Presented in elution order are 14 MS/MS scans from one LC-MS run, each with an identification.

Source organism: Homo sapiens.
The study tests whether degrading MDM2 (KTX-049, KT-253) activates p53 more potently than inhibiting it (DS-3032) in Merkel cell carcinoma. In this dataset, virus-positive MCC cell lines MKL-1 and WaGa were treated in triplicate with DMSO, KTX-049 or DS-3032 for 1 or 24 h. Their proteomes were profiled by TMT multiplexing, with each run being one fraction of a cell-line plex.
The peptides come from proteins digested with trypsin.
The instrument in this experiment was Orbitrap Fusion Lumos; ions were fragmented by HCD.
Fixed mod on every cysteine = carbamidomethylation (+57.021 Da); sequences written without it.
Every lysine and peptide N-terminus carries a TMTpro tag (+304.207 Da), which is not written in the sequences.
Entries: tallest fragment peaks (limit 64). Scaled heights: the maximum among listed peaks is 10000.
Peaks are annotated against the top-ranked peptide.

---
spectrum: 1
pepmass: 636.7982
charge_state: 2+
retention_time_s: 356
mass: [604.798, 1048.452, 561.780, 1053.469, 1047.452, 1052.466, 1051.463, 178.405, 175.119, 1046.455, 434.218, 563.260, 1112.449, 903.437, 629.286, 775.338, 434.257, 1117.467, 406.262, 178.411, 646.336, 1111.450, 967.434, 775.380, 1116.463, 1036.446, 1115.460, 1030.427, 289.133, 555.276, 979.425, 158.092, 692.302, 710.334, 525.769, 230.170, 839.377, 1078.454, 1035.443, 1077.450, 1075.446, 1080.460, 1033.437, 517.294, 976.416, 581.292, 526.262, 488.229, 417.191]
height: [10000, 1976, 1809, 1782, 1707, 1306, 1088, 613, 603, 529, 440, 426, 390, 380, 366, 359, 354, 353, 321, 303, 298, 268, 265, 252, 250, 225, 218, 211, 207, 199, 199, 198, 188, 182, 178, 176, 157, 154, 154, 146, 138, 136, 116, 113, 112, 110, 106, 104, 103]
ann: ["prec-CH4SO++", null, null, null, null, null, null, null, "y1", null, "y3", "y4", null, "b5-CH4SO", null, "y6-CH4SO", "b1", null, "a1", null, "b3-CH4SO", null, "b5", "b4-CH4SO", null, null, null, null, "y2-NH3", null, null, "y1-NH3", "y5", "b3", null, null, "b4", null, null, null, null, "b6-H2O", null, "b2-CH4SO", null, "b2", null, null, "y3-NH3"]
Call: EM(+15.99)EEQMR
ID confidence: probable, 90%
Elemental formula: C44[13C]7H86N12[15N]2O19S2 | Theoretical neutral mass: 1271.5811 Da | Error: +0.6 ppm | Matched intensity: 50% | Backbone bonds with an ion: 6 of 6 | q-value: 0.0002

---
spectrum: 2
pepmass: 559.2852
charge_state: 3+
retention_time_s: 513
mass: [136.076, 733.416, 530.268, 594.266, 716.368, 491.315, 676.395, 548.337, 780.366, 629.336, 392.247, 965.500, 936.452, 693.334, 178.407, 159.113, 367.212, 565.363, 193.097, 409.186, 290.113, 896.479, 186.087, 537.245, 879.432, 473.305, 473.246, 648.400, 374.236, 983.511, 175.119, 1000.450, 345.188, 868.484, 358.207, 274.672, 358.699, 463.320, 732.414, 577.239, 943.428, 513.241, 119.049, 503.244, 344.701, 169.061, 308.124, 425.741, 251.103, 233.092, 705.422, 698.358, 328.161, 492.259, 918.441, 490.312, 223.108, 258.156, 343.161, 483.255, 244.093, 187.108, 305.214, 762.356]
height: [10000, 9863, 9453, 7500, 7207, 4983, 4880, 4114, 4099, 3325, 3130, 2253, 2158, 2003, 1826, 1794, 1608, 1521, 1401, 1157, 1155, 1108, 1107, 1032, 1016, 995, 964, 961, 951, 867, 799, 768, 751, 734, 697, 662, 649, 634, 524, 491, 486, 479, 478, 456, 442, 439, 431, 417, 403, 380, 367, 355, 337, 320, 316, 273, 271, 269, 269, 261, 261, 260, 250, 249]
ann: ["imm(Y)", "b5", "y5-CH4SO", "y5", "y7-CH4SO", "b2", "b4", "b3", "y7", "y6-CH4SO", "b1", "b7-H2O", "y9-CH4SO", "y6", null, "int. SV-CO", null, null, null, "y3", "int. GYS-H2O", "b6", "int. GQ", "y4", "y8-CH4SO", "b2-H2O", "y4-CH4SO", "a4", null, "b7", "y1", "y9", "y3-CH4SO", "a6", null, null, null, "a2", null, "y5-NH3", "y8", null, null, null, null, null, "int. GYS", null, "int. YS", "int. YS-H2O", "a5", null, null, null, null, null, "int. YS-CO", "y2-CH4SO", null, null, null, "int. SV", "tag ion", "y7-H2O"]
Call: SVGQGYSVGQSM(+15.99)R
ID confidence: confident, 99%
Elemental formula: C63[13C]7H115N19[15N]2O24S | Theoretical neutral mass: 1674.8320 Da | Error: +1.0 ppm | Matched intensity: 86% | Backbone bonds with an ion: 11 of 12 | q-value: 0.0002

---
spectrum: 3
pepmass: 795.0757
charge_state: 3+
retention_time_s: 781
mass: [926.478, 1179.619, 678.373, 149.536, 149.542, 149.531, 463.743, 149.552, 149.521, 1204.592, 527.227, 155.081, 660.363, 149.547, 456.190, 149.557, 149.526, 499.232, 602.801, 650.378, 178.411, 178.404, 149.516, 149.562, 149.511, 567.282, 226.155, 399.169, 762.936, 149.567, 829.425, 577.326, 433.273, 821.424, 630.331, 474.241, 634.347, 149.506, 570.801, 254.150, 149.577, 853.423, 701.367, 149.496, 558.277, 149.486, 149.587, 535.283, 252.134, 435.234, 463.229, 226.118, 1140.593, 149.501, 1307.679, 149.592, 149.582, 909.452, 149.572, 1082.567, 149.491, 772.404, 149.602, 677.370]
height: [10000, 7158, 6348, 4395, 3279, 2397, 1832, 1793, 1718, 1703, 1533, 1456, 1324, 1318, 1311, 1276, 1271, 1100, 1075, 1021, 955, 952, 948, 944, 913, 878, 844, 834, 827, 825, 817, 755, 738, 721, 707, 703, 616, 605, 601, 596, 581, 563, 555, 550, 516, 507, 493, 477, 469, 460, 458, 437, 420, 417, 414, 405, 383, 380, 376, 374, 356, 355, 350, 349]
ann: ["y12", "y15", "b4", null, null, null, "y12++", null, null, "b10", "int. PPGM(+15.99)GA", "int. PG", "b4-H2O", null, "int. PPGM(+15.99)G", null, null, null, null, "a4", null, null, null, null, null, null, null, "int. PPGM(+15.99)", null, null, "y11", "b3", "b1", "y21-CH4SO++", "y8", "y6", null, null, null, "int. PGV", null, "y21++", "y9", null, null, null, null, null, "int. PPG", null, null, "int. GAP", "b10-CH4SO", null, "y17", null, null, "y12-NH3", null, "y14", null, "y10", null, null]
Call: QSGTPPGM(+15.99)GAPGVPGAAGVGGAGGR
ID confidence: confident, 99%
Elemental formula: C93[13C]7H164N30[15N]2O33S | Theoretical neutral mass: 2382.2035 Da | Error: +0.8 ppm | Matched intensity: 55% | Backbone bonds with an ion: 12 of 24 | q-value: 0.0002

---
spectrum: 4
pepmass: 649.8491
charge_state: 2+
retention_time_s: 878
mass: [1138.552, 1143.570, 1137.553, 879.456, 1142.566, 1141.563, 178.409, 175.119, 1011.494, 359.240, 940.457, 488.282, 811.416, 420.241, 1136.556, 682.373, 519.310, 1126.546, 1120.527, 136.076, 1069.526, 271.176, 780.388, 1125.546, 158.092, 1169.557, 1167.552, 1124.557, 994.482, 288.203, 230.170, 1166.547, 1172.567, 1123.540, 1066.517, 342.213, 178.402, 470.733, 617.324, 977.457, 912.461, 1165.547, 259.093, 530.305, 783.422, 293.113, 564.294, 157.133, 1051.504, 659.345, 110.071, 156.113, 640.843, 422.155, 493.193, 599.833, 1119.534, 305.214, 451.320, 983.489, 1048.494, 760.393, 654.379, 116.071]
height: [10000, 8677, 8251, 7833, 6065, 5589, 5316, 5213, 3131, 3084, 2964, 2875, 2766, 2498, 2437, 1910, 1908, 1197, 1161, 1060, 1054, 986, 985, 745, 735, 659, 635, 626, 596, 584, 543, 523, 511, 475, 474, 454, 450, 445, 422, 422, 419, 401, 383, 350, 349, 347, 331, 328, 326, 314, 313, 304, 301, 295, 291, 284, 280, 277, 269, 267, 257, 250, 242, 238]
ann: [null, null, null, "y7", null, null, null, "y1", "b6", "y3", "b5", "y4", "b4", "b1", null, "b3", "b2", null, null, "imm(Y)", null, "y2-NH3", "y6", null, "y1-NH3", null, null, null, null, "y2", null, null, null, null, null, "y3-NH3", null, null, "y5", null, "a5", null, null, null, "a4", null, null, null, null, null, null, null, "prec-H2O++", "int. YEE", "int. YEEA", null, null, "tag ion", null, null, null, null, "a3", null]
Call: DVYEEAIR
ID confidence: confident, 99%
Elemental formula: C51[13C]7H92N12[15N]2O19 | Theoretical neutral mass: 1297.6839 Da | Error: -0.2 ppm | Matched intensity: 40% | Backbone bonds with an ion: 7 of 7 | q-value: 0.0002

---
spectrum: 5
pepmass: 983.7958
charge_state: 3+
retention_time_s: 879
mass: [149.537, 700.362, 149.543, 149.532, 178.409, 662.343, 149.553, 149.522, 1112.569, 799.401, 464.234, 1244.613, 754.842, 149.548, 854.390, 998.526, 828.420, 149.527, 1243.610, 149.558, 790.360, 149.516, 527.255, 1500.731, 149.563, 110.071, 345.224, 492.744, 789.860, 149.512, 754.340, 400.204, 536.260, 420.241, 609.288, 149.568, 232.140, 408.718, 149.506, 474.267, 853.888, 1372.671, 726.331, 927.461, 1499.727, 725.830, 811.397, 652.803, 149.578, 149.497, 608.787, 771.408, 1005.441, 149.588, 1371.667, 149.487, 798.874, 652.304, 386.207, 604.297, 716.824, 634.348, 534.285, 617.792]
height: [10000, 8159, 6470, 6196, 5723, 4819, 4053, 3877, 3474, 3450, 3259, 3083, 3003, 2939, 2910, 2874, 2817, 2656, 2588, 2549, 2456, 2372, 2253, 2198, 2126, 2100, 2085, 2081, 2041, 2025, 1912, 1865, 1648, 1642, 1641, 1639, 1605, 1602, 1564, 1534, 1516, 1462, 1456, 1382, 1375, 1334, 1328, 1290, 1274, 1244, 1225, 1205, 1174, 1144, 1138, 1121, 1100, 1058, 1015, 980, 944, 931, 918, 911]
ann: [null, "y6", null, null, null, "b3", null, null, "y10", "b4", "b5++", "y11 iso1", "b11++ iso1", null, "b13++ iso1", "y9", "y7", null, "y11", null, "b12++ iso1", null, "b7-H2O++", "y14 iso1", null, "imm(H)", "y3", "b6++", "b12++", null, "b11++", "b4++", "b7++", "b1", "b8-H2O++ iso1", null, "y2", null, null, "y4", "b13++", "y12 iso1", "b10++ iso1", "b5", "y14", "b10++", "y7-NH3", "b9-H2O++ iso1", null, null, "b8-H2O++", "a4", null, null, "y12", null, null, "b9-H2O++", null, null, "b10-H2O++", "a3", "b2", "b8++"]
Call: DNQHQGSYSEGAQMNGIQPEEIGR
ID confidence: confident, 99%
Elemental formula: C115[13C]7H190N36[15N]2O45S | Theoretical neutral mass: 2948.3644 Da | Error: +0.4 ppm | Matched intensity: 57% | Backbone bonds with an ion: 19 of 23 | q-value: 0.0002

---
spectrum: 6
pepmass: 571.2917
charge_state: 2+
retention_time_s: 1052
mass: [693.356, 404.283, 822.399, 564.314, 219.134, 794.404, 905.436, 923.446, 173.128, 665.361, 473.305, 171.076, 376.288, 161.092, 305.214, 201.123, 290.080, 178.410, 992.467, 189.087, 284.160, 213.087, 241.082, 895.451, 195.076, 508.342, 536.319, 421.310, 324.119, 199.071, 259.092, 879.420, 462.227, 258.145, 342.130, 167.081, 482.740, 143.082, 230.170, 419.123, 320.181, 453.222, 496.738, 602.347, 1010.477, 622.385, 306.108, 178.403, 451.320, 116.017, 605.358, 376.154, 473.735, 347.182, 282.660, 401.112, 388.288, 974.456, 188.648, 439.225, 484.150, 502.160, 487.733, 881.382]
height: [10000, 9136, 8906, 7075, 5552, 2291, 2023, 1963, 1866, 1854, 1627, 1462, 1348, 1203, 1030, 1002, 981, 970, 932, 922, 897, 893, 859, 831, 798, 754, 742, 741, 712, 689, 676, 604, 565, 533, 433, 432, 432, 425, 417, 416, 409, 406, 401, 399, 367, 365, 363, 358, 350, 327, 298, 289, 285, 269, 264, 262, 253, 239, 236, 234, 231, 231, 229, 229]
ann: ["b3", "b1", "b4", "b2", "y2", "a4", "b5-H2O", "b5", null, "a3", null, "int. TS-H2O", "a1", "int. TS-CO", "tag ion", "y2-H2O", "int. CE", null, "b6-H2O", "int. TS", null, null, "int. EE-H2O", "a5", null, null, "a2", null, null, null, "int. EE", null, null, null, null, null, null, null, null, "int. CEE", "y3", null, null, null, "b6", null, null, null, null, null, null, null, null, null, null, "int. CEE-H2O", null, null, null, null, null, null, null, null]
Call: VCEETSL
ID confidence: confident, 99%
Elemental formula: C41[13C]7H81N9[15N]2O18S | Theoretical neutral mass: 1140.5657 Da | Error: +2.7 ppm | Matched intensity: 76% | Backbone bonds with an ion: 6 of 6 | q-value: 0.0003

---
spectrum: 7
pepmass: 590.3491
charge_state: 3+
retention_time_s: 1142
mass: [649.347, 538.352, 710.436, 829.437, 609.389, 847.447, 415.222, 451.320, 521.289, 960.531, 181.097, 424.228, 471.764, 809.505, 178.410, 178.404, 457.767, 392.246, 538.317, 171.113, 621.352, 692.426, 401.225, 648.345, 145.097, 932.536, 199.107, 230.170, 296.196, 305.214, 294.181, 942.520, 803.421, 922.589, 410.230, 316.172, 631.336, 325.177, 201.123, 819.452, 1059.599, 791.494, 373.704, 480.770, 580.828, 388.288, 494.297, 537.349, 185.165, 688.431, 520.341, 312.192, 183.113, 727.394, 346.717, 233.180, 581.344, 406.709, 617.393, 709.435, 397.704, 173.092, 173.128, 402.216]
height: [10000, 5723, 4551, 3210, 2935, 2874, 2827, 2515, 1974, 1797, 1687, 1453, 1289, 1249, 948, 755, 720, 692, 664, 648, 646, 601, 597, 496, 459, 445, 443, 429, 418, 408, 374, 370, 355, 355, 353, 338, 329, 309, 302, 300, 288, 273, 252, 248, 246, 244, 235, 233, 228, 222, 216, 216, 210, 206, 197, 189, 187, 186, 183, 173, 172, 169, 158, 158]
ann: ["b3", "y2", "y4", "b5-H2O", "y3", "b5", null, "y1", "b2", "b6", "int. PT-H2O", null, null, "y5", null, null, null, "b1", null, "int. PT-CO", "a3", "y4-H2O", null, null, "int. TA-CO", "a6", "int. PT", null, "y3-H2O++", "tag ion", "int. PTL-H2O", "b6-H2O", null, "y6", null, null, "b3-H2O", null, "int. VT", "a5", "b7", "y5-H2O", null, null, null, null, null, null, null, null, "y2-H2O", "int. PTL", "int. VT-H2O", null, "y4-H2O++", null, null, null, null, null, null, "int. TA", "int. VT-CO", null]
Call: SEQPTLVTASK
ID confidence: confident, 99%
Elemental formula: C65[13C]14H135N15[15N]4O25 | Theoretical neutral mass: 1768.0228 Da | Error: +1.5 ppm | Matched intensity: 76% | Backbone bonds with an ion: 9 of 10 | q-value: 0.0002

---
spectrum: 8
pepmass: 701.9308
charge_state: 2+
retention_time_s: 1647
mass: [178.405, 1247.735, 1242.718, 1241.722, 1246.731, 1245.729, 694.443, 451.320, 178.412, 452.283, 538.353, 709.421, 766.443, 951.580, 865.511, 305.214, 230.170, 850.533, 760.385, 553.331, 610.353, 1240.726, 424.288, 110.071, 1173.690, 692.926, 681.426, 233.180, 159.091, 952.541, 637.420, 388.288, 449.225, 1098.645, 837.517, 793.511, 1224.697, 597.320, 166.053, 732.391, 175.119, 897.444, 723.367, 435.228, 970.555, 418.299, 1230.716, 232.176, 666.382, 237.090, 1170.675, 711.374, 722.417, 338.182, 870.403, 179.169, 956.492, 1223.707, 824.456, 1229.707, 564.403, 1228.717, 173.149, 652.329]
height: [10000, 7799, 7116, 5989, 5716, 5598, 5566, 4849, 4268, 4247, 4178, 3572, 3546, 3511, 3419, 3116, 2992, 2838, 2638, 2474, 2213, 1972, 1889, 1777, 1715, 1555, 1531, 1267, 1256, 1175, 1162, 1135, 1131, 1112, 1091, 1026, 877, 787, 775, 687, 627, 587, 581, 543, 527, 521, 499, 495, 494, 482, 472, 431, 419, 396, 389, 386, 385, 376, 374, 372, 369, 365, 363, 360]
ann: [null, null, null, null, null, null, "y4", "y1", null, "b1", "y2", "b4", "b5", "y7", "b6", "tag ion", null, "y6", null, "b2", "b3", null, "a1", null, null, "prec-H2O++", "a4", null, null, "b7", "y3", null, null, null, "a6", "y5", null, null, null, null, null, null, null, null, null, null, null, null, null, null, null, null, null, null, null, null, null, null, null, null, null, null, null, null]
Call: FTGVGVSK
ID confidence: confident, 99%
Elemental formula: C52[13C]14H109N11[15N]4O17 | Theoretical neutral mass: 1401.8477 Da | Error: -0.5 ppm | Matched intensity: 41% | Backbone bonds with an ion: 7 of 7 | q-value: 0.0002

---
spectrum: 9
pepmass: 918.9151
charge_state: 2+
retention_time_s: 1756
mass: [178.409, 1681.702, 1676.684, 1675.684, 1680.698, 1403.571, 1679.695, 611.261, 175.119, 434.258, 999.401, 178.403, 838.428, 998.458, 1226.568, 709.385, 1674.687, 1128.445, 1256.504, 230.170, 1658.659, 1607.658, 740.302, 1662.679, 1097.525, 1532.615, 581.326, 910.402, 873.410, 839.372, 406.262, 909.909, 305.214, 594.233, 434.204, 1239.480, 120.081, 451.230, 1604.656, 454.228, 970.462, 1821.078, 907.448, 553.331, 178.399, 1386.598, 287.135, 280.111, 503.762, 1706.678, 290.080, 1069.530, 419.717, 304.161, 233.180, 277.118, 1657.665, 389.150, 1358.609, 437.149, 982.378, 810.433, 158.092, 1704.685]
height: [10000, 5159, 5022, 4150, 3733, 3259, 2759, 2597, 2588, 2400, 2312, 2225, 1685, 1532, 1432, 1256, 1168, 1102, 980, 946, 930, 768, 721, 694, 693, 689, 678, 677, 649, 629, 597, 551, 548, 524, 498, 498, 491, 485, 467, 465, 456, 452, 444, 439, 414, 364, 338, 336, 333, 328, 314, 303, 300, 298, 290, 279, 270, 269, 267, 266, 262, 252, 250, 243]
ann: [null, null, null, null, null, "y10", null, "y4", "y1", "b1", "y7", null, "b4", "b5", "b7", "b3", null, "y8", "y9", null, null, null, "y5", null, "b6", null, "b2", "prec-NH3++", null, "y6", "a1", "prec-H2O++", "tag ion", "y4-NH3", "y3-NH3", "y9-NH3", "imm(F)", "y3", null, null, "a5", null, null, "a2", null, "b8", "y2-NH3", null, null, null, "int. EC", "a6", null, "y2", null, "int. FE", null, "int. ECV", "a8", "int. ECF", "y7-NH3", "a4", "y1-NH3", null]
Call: EFQECVECFER
ID confidence: confident, 99%
Elemental formula: C72[13C]7H118N18[15N]2O26S2 | Theoretical neutral mass: 1835.8143 Da | Error: +0.7 ppm | Matched intensity: 43% | Backbone bonds with an ion: 10 of 10 | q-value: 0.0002

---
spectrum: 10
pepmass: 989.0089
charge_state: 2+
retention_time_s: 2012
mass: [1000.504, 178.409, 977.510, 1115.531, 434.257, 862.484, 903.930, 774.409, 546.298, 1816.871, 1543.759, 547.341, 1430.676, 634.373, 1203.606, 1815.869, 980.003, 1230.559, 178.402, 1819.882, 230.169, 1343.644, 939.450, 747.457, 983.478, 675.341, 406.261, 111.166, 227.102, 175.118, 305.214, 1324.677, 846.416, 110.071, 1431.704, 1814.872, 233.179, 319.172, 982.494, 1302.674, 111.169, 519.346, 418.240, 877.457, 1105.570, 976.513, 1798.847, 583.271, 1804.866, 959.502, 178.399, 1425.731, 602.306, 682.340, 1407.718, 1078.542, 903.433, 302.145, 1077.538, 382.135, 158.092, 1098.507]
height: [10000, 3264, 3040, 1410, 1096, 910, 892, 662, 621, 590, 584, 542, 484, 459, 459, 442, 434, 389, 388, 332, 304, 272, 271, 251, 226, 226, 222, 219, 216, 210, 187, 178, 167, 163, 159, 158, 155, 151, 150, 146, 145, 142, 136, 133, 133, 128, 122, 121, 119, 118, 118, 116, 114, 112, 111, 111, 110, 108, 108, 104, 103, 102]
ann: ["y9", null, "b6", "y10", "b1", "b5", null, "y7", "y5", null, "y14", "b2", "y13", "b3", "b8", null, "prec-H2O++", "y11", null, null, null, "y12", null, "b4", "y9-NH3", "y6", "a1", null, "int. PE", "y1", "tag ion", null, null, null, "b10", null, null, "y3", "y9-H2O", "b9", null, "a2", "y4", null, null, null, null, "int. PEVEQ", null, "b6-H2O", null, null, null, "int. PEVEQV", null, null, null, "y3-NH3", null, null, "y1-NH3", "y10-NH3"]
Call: ELSLDDPEVEQVSGR
ID confidence: confident, 99%
Elemental formula: C77[13C]7H138N20[15N]2O32 | Theoretical neutral mass: 1976.0023 Da | Error: +0.5 ppm | Matched intensity: 73% | Backbone bonds with an ion: 12 of 14 | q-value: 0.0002

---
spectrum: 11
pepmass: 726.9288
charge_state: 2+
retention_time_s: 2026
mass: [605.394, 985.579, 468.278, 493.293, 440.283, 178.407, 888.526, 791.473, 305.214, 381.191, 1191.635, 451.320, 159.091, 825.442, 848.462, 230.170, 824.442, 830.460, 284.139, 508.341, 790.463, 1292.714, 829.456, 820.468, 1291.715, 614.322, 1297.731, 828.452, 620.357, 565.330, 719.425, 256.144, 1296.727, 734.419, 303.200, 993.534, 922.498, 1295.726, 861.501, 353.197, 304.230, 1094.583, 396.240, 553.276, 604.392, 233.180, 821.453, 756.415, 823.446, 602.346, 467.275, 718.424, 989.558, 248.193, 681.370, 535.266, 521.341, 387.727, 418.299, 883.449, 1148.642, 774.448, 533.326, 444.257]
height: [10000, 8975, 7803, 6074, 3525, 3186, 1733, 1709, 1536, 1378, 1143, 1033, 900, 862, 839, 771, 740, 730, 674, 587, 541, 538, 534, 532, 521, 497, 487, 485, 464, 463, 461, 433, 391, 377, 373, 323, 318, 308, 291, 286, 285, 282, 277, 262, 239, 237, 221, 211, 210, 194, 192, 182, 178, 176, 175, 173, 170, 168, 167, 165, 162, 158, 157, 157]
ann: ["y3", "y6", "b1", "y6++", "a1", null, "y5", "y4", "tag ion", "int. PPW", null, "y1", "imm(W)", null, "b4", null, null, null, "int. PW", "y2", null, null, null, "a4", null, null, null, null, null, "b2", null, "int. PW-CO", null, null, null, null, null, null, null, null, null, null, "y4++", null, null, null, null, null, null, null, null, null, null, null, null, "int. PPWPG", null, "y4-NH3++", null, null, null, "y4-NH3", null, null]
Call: YPPWPGK
ID confidence: confident, 99%
Elemental formula: C59[13C]14H107N11[15N]4O15 | Theoretical neutral mass: 1451.8422 Da | Error: +0.6 ppm | Matched intensity: 72% | Backbone bonds with an ion: 6 of 6 | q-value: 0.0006

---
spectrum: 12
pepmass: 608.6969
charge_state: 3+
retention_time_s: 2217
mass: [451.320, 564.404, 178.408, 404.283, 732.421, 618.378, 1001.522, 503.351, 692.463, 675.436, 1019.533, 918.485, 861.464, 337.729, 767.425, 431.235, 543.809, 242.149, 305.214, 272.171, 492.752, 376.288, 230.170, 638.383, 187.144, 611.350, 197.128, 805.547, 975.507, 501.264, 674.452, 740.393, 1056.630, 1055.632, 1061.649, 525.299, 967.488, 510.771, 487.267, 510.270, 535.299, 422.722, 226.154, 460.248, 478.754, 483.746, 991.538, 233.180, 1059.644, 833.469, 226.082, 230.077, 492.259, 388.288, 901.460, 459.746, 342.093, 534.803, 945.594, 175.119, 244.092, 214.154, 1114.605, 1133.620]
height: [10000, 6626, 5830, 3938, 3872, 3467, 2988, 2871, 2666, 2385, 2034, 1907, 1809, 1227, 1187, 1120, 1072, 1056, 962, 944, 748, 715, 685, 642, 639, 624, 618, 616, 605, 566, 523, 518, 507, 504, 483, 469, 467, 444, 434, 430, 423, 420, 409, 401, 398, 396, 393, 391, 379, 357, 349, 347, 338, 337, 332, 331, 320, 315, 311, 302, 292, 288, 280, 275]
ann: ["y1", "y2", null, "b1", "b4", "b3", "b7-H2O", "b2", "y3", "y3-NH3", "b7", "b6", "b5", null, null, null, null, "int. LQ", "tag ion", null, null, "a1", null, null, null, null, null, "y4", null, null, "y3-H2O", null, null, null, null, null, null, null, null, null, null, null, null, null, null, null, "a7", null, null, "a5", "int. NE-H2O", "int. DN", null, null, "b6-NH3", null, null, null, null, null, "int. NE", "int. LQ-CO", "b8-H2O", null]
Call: VVDNEGTLQLK
ID confidence: confident, 99%
Elemental formula: C68[13C]14H140N16[15N]4O25 | Theoretical neutral mass: 1823.0650 Da | Error: +2.1 ppm | Matched intensity: 66% | Backbone bonds with an ion: 10 of 10 | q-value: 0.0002

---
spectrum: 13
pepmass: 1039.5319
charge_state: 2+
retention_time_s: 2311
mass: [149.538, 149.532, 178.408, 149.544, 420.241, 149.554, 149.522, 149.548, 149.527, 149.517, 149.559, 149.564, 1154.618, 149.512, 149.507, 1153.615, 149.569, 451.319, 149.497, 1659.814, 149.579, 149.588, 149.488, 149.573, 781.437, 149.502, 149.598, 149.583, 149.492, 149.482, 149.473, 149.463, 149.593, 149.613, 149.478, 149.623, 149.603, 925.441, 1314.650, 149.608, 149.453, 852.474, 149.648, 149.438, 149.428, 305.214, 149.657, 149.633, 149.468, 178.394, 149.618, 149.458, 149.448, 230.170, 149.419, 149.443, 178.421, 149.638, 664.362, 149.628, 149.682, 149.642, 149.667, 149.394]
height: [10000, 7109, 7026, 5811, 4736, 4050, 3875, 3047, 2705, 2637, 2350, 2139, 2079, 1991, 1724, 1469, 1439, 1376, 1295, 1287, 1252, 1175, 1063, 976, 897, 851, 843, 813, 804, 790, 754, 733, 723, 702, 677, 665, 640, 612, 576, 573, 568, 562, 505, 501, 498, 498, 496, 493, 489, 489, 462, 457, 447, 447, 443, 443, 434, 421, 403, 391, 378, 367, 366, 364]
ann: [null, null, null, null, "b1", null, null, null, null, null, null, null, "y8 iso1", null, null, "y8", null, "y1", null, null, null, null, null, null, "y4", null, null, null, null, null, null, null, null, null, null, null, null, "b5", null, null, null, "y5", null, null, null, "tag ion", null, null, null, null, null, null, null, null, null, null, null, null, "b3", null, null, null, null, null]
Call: DPFTCPGFASQDK
ID confidence: probable, 90%
Elemental formula: C80[13C]14H142N18[15N]4O28S | Theoretical neutral mass: 2077.0436 Da | Error: +2.7 ppm | Matched intensity: 13% | Backbone bonds with an ion: 6 of 12 | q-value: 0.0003

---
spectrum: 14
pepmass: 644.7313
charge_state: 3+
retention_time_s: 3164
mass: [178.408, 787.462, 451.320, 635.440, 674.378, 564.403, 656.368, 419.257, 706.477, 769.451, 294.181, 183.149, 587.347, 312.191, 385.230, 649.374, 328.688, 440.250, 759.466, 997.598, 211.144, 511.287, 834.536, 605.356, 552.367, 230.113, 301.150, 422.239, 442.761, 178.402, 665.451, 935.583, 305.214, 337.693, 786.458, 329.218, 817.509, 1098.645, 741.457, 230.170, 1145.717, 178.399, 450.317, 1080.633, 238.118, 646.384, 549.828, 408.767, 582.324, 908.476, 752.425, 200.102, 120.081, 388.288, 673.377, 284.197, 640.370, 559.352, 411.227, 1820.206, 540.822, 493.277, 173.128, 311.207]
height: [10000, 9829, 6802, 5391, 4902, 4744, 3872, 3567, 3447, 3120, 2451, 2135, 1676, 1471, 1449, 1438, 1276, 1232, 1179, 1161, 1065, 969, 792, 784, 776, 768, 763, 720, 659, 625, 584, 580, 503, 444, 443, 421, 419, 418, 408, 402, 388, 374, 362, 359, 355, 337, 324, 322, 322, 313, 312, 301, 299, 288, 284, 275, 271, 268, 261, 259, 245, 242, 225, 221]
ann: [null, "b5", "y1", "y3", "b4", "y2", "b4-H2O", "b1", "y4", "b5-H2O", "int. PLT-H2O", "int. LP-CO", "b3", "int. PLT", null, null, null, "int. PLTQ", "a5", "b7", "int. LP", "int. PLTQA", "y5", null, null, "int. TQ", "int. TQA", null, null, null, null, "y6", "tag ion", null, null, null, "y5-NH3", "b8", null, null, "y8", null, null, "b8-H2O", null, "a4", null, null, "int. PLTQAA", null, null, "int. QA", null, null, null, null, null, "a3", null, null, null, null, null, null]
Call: NPASLPLTQAALK
ID confidence: confident, 99%
Elemental formula: C75[13C]14H152N18[15N]4O24 | Theoretical neutral mass: 1931.1701 Da | Error: +1.0 ppm | Matched intensity: 72% | Backbone bonds with an ion: 10 of 12 | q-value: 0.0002